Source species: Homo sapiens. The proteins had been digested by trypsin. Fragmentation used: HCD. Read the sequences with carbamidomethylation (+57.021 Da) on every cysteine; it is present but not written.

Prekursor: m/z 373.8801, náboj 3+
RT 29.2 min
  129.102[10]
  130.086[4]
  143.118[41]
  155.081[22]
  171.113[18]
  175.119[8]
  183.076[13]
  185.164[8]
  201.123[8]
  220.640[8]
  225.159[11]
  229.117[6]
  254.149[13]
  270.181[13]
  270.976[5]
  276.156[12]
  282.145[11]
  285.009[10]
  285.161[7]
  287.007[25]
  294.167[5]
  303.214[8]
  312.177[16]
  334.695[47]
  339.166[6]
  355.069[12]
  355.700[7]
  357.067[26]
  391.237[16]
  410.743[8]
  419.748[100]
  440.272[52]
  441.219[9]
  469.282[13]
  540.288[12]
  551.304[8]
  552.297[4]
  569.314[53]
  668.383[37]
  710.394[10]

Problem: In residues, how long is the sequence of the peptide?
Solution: It contains 10 residues.

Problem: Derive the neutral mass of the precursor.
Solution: 1118.618 Da, calculated as (m/z − 1.00728) × 3.

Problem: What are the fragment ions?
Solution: 303.214 is y2; 440.272 is y3; 220.640 is y3(2+); 569.314 is y4; 285.161 is y4(2+); 668.383 is y5; 334.695 is y5(2+); 391.237 is y6(2+); 419.748 is y7(2+); 469.282 is y8(2+); 183.076 is b2; 282.145 is b3; 339.166 is b4; 129.102 is y1-H2O; 130.086 is y1-NH3; 551.304 is y4-H2O; 276.156 is y4-H2O(2+); 410.743 is y7-H2O(2+); 155.081 is a2; 254.149 is a3; 143.118 is AV-CO internal; 171.113 is AV internal; 201.123 is VE-CO internal; 229.117 is VE internal; 270.181 is VGL internal; 294.167 is HR internal

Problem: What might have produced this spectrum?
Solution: (pyro)-QAVGLVEHRK 0.99

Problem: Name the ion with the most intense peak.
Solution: The peak at m/z 419.748 is y7(2+): the last 7 residues (GLVEHRK), charge 2+.